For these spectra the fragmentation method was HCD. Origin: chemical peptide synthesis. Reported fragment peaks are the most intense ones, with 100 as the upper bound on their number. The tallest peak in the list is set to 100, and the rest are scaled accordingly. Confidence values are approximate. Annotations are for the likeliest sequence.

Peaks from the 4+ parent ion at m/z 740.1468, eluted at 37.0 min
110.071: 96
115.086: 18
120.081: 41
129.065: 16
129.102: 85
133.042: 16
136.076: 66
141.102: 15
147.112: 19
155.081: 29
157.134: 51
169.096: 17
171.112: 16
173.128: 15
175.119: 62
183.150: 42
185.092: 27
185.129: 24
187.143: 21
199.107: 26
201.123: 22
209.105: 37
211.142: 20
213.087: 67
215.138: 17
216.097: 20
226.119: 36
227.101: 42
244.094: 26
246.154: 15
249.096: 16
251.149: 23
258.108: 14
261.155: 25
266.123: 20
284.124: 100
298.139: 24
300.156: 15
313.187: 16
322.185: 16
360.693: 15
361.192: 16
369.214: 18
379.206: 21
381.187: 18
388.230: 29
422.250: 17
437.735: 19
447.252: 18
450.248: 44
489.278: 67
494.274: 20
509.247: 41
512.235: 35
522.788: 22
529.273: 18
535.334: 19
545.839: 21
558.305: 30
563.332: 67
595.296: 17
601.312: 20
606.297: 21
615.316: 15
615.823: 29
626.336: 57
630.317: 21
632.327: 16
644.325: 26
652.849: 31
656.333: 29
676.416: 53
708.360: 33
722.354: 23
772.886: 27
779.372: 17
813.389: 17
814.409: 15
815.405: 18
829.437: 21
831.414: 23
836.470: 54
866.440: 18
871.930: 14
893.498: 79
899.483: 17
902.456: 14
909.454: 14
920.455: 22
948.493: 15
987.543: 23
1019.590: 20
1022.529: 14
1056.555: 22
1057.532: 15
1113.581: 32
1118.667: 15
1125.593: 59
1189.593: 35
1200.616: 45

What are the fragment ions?
mz,ion
110.071,Imm-H
136.076,Imm-Y
157.134,a(2)
175.119,y(1)
185.129,b(2)
216.097,internal SGA
246.154,y(2)
284.124,internal PDA
300.156,internal DAL
313.187,b(3)
381.187,internal HTAA
388.230,y(4)
422.250,a(4)
447.252,y(9)^2
450.248,b(4)
489.278,y(5)
512.235,internal PDALD
535.334,a(5)
563.332,b(5)
626.336,y(6)
656.333,y(13)-NH3^2
676.416,b(6)
722.354,y(14)^2
814.409,y(16)^2
836.470,y(8)
871.930,y(17)^2
893.498,y(9)
920.455,y(18)^2
1019.590,b(10)
1056.555,y(10)
1113.581,y(11)
1118.667,b(11)
1189.593,y(24)-NH3^2
1200.616,y(12)

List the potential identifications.
AIQHLLKSGAVPDALDQSGYGPLHTAAAR
Conf.: 0.99

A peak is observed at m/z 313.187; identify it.
The peak at m/z 313.187 is b(3): the first 3 residues (AIQ), charge 1+.

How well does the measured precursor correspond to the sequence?
The calculated m/z equals 740.1453; accordingly, the error equals +2.1 ppm.

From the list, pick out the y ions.
y1, y2, y4, y5, y6, y8, y9, y10, y11, y12, y14, y16, y17 and y18.

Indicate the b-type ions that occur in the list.
b2, b3, b4, b5, b6, b10 and b11.